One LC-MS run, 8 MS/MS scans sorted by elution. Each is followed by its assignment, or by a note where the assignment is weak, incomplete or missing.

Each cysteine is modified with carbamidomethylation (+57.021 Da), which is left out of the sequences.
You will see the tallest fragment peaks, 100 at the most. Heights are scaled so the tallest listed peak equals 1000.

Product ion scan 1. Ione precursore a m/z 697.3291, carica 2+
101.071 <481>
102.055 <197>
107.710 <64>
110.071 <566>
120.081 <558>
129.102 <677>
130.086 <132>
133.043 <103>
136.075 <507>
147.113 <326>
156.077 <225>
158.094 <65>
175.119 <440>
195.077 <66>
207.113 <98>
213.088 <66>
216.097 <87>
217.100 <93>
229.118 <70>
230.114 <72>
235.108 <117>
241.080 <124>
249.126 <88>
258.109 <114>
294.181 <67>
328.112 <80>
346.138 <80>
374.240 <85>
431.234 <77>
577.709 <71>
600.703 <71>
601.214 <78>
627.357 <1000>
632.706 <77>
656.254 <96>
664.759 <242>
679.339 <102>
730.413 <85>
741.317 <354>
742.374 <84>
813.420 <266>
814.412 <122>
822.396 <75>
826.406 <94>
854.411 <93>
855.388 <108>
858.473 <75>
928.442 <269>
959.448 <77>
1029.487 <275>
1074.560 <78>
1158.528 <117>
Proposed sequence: FSETDADPVNAAR isolated at M+1
Est. probability: 99%
Annotated peaks: imm(E) at 102.055 | imm(F) at 120.081 | y1-NH3 at 158.094 | y1 at 175.119 | a2 at 207.113 | b2-H2O at 217.100 | b2 at 235.108 | b3-H2O at 346.138 | y4 at 431.234 | y6 at 627.357 | y7 at 742.374 | y8 at 813.420 | y9 at 928.442 | y10 at 1029.487 | y11 at 1158.528

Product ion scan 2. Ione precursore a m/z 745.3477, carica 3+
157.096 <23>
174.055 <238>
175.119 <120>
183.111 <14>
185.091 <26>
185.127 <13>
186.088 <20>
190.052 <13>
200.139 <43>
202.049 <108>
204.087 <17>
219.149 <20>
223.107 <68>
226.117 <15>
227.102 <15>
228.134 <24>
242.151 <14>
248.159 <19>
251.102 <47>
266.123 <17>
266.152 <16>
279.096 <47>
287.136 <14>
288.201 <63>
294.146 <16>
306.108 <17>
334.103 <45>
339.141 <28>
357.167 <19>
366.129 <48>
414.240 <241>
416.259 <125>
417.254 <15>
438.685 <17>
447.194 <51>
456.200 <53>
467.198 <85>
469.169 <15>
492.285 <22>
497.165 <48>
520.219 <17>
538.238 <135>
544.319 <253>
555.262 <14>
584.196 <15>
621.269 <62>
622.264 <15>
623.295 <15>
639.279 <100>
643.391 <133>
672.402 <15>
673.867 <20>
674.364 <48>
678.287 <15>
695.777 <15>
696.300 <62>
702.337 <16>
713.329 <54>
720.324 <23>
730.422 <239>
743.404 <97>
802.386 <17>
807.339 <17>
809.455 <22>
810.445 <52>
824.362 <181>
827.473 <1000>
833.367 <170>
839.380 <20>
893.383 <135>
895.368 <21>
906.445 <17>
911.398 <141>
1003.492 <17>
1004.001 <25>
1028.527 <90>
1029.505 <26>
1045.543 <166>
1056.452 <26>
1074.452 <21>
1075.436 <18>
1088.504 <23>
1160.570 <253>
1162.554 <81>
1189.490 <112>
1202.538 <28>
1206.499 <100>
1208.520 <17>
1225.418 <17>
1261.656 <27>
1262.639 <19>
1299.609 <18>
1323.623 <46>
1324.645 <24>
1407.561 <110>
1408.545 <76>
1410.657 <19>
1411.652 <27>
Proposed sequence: NSHQATGQSYDW[Dioxidation]PSVQQIR
Est. probability: 90%
Annotated peaks: internal PS-CO at 157.096 | y1 at 175.119 | internal PS at 185.091 | internal GQ at 186.088 | internal VQ-CO at 200.139 | internal SY-CO at 223.107 | internal VQ at 228.134 | internal QI at 242.151 | internal SY at 251.102 | internal HQ at 266.123 | internal YD at 279.096 | internal TGQ at 287.136 | y2 at 288.201 | internal DW[Dioxidation]-CO at 306.108 | internal DW[Dioxidation] at 334.103 | b3 at 339.141 | internal SYD at 366.129 | y7²⁺ at 414.240 | y3 at 416.259 | b9-H2O²⁺ at 447.194 | b9²⁺ at 456.200 | b4 at 467.198 | internal YDW[Dioxidation] at 497.165 | b5-H2O at 520.219 | b5 at 538.238 | y4 at 544.319 | internal SYDW[Dioxidation] at 584.196 | b6-H2O at 621.269 | b6-NH3 at 622.264 | b6 at 639.279 | y5 at 643.391 | b7-H2O at 678.287 | b12-NH3²⁺ at 695.777 | b7 at 696.300 | y6 at 730.422 | b8-NH3 at 807.339 | y7-H2O at 809.455 | y7-NH3 at 810.445 | b8 at 824.362 | y7 at 827.473 | b9-H2O at 893.383 | b9 at 911.398 | y8-NH3 at 1028.527 | y8 at 1045.543 | b10-H2O at 1056.452 | b10 at 1074.452 | y9 at 1160.570 | b11 at 1189.490 | y10 at 1323.623 | b12 at 1407.561 | y11 at 1410.657 | y11 isotope at 1411.652

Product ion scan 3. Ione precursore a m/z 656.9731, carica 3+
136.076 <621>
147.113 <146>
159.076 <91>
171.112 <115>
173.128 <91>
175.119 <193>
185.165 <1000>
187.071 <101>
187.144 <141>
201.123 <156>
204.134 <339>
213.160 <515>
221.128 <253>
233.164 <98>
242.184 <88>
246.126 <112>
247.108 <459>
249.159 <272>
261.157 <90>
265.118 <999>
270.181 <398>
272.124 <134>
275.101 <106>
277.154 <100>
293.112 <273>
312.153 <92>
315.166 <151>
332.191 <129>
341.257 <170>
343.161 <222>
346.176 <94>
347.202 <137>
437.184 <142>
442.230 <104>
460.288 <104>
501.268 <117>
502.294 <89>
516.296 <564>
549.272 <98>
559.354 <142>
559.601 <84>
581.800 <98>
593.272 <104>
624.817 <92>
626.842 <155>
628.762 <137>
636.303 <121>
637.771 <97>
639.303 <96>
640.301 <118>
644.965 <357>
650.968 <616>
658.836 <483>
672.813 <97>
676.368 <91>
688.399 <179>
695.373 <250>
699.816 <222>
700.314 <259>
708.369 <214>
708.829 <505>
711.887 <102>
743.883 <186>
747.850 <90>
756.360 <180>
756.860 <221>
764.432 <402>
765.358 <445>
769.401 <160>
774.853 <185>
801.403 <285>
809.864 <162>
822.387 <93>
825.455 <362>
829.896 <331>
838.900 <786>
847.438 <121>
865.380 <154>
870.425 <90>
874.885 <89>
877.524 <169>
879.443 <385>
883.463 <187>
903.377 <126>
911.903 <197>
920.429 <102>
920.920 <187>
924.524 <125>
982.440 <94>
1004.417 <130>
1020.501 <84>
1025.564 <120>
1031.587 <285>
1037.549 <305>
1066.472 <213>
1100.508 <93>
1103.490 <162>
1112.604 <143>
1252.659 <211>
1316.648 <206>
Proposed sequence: EYFINNAVAVDSFKEGK plus a calcium ion in place of two protons (+37.947 Da), site not determined
Est. probability: 40%
Annotated peaks: imm(Y) at 136.076 | y1 at 147.113 | y2 at 204.134 | a2 at 265.118 | internal VAV at 270.181 | b2-H2O at 275.101 | b2 at 293.112 | y3-H2O at 315.166 | y15³⁺ at 559.601 | precursor-H2O³⁺ at 650.968 | y6 at 695.373 | y13-H2O²⁺ at 699.816 | y13-NH3²⁺ at 700.314 | y13²⁺ at 708.829 | y14-H2O²⁺ at 756.360 | y14-NH3²⁺ at 756.860 | y14²⁺ at 765.358 | b14-H2O²⁺ at 809.864 | y15-H2O²⁺ at 829.896 | y15²⁺ at 838.900 | b15-NH3²⁺ at 874.885 | b16-NH3²⁺ at 903.377 | b16²⁺ at 911.903 | y16²⁺ at 920.429 | y10-NH3 at 1100.508

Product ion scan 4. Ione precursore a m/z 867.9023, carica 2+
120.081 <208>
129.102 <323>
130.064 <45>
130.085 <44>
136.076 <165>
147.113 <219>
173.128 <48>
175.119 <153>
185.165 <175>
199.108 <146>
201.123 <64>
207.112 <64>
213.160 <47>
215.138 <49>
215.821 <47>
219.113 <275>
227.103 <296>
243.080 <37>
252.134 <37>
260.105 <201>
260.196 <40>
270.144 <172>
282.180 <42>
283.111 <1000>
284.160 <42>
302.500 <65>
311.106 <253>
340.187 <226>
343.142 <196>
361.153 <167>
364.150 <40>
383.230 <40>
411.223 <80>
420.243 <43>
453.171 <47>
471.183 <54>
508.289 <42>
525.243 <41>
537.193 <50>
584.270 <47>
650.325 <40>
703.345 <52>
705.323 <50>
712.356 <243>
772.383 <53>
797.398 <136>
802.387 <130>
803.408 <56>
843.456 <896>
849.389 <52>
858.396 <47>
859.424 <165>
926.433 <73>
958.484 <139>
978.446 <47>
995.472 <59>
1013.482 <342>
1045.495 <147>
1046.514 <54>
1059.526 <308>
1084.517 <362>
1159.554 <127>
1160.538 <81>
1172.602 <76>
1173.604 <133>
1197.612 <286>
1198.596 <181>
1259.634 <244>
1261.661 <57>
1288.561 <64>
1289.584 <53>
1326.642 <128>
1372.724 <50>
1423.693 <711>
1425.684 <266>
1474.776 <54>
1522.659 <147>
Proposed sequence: M[Oxidation]YPELASEFTESSVK isolated at M+1
Est. probability: 99%
Annotated peaks: imm(F) at 120.081 | y1-H2O at 129.102 | y1-NH3 at 130.085 | imm(Y) at 136.076 | y1 at 147.113 | a2 at 283.111 | b2 at 311.106 | internal PEL at 340.187 | internal SEF at 364.150 | internal PELA at 411.223 | y4 at 420.243 | b4 at 537.193 | y6 at 650.325 | y13-H2O²⁺ at 703.345 | y13²⁺ at 712.356 | y7 at 797.398 | precursor-H2O²⁺ at 858.396 | y8 at 926.433 | y9-H2O at 995.472 | y9 at 1013.482 | y10 at 1084.517 | y11 at 1197.612 | y12 at 1326.642 | y13 at 1423.693

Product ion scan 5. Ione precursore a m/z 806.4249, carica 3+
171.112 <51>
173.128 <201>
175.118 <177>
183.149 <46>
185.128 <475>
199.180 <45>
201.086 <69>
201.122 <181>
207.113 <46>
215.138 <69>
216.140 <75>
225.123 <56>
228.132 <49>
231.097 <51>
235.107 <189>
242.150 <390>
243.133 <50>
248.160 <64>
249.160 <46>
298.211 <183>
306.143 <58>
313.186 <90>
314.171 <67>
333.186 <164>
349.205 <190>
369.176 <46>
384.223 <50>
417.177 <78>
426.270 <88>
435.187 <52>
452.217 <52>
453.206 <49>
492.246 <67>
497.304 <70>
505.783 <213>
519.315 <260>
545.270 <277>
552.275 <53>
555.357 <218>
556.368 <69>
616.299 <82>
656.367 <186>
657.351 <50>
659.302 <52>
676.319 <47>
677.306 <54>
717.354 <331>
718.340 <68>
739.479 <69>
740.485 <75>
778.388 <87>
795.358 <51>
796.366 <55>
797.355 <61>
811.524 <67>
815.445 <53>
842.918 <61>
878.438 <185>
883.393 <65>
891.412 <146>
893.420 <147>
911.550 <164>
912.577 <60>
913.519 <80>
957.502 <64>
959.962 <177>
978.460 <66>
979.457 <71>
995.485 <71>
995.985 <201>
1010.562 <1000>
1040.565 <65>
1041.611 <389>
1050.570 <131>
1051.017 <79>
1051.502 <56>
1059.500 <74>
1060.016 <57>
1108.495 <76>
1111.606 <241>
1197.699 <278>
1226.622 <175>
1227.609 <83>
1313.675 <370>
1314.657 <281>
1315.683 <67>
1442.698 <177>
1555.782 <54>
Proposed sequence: ALIQAYAELESDTPGSIHGITTK isolated at M+2
Est. probability: 99%
Annotated peaks: internal GI at 171.112 | internal SI-CO at 173.128 | b2 at 185.128 | internal AE at 201.086 | internal SI at 201.122 | internal AY-CO at 207.113 | internal IT at 215.138 | internal EL-H2O at 225.123 | internal AY at 235.107 | internal IQ at 242.150 | internal EL at 243.133 | y2 at 248.160 | b3 at 298.211 | internal AYA at 306.143 | internal IQA at 313.186 | internal AEL at 314.171 | y3 at 349.205 | b4 at 426.270 | internal AYAE at 435.187 | b5 at 497.304 | y10²⁺ at 505.783 | y5 at 519.315 | y6 at 656.367 | y13²⁺ at 657.351 | y15²⁺ at 778.388 | y16²⁺ at 842.918 | y17²⁺ at 878.438 | y9 at 913.519 | y18²⁺ at 959.962 | y19²⁺ at 995.485 | y19²⁺ isotope at 995.985 | y10 at 1010.562 | y20-NH3²⁺ at 1051.017 | y20²⁺ at 1059.500 | y11 at 1111.606 | y12 at 1226.622 | y13 at 1313.675 | y14 at 1442.698 | y15 at 1555.782

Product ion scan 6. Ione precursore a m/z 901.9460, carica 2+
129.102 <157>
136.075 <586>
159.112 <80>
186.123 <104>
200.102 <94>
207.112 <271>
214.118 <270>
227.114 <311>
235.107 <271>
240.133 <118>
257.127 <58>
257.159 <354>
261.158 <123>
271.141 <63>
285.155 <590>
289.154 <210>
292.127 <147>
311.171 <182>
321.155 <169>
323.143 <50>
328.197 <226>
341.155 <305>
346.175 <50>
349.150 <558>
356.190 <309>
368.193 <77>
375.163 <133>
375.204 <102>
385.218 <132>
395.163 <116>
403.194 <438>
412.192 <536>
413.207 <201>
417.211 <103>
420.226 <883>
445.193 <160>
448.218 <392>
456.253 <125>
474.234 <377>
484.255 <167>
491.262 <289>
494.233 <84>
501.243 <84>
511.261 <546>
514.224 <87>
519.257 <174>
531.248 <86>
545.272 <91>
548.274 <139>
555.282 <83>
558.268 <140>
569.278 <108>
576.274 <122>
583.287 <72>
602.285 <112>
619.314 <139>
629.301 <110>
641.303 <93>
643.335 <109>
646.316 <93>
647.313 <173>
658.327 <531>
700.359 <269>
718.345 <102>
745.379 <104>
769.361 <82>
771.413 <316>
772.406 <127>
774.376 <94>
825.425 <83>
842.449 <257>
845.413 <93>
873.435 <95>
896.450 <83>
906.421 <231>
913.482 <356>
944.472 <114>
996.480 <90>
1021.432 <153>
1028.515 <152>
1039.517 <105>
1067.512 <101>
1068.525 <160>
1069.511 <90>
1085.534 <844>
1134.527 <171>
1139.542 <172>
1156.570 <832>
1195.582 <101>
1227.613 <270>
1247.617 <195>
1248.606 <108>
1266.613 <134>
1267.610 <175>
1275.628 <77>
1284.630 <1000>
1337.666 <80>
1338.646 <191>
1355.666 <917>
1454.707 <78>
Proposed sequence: YAGGVAGAAGDAALFVANHA
Est. probability: 99%
Annotated peaks: imm(Y) at 136.075 | internal AGA at 200.102 | a2 at 207.112 | internal GGV at 214.118 | y2 at 227.114 | b2 at 235.107 | internal LF at 261.158 | internal AGAA at 271.141 | internal VAN at 285.155 | b3 at 292.127 | a4 at 321.155 | y3-H2O at 323.143 | y3 at 341.155 | b4 at 349.150 | y4-NH3 at 395.163 | y4 at 412.192 | a5 at 420.226 | b5 at 448.218 | a6 at 491.262 | y5-NH3 at 494.233 | b6-H2O at 501.243 | y5 at 511.261 | b6 at 519.257 | b7-H2O at 558.268 | b7 at 576.274 | a8 at 619.314 | b8-H2O at 629.301 | y6-NH3 at 641.303 | b8 at 647.313 | y6 at 658.327 | b9 at 718.345 | y7 at 771.413 | y8-NH3 at 825.425 | y8 at 842.449 | y9 at 913.482 | y10 at 1028.515 | y11 at 1085.534 | y12-NH3 at 1139.542 | y12 at 1156.570 | y13 at 1227.613 | y14-H2O at 1266.613 | y14-NH3 at 1267.610 | y14 at 1284.630 | y15-H2O at 1337.666 | y15-NH3 at 1338.646 | y15 at 1355.666

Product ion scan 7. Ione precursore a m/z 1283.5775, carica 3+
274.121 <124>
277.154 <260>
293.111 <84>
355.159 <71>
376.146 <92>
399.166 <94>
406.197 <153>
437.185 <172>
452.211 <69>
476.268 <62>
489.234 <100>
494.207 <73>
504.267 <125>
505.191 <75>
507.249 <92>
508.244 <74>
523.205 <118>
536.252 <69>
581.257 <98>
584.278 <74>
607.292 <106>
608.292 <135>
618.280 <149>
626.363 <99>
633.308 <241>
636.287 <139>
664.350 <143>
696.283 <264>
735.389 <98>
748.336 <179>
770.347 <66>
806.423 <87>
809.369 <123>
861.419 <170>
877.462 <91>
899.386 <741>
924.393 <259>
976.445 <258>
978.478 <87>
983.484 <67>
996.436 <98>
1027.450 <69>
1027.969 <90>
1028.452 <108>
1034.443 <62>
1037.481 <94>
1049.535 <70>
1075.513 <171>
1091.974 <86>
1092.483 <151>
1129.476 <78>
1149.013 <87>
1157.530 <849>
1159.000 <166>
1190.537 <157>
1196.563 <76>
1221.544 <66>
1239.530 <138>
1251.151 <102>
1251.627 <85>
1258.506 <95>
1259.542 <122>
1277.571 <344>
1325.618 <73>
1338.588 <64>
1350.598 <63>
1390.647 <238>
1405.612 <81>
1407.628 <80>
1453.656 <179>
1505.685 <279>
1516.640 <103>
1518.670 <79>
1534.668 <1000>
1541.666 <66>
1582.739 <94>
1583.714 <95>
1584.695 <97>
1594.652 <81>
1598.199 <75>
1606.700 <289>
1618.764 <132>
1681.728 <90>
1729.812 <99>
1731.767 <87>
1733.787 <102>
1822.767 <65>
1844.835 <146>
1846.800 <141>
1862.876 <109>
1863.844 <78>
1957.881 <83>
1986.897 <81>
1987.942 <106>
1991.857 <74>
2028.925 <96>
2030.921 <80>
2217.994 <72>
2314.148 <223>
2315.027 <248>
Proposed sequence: IYETEPWDGKDAEPPQEEDIDLSDVDLDEKDEL isolated at M+1
Est. probability: 99%
Annotated peaks: b2 at 277.154 | internal YE at 293.111 | internal PQE at 355.159 | internal PWD at 399.166 | b3 at 406.197 | internal EPPQ at 452.211 | b4-H2O at 489.234 | y4 at 504.267 | b4 at 507.249 | internal YETE at 523.205 | internal PPQEE at 581.257 | internal PWDGK at 584.278 | a5 at 608.292 | b5-H2O at 618.280 | y5 at 633.308 | b5 at 636.287 | internal PPQEED at 696.283 | y6 at 748.336 | y7 at 861.419 | y8 at 976.445 | y17²⁺ at 996.436 | b8 at 1034.443 | y9 at 1075.513 | y20-NH3²⁺ at 1149.013 | y20²⁺ at 1157.530 | y10 at 1190.537 | y11-H2O at 1259.542 | y11 at 1277.571 | y12 at 1390.647 | b12 at 1405.612 | y25²⁺ at 1407.628 | y13 at 1505.685 | b13-H2O at 1516.640 | b13 at 1534.668 | b27-H2O²⁺ at 1541.666 | y28-NH3²⁺ at 1598.199 | y28²⁺ at 1606.700 | y14 at 1618.764 | y15 at 1733.787 | y16-H2O at 1844.835 | y17 at 1991.857

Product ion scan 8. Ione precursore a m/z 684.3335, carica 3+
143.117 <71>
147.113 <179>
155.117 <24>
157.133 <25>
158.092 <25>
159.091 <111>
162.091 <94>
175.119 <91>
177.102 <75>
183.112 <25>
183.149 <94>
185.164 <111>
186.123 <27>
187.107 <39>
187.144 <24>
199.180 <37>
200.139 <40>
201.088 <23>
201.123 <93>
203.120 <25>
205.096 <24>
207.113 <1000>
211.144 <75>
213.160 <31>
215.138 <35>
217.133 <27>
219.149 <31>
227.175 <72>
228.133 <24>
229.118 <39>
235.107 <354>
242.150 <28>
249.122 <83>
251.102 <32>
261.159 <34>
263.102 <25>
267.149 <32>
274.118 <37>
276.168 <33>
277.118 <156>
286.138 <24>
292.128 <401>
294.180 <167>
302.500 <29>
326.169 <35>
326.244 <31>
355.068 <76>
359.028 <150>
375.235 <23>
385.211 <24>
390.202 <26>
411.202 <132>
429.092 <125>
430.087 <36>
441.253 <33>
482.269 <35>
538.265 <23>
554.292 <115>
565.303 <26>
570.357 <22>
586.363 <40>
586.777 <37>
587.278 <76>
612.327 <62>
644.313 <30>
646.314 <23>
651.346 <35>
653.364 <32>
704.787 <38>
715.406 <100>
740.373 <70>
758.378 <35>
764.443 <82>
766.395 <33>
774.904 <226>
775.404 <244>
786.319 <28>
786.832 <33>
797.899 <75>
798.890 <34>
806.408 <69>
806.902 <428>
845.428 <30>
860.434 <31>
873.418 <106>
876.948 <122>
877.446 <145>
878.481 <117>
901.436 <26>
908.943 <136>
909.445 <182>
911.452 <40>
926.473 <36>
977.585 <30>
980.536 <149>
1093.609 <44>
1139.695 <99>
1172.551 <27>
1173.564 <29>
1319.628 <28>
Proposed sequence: SFGFPLDRPM[Oxidation]FPW[Oxidation]FFK
Est. probability: 70%
Annotated peaks: y1 at 147.113 | imm(W) at 159.091 | a2 at 207.113 | b2 at 235.107 | b3-H2O at 274.118 | y2-H2O at 276.168 | b3 at 292.128 | y2 at 294.180 | internal PLD at 326.169 | y3 at 441.253 | internal PLDR at 482.269 | y9²⁺ at 644.313 | y5 at 740.373 | y11²⁺ at 758.378 | y12-CH4SO²⁺ at 774.904 | y12-CH4SO²⁺ isotope at 775.404 | y12-H2O²⁺ at 797.899 | y12²⁺ at 806.902 | y14-CH4SO²⁺ at 876.948 | y14-CH4SO²⁺ isotope at 877.446 | y14²⁺ at 908.943 | y14²⁺ isotope at 909.445

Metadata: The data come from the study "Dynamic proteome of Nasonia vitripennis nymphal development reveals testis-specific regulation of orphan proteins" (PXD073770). Source organism: Nasonia vitripennis. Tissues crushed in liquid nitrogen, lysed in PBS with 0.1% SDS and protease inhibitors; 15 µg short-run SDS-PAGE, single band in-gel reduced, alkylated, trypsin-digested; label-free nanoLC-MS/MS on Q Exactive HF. Proteolysis was carried out with trypsin. Measured on Q Exactive HF.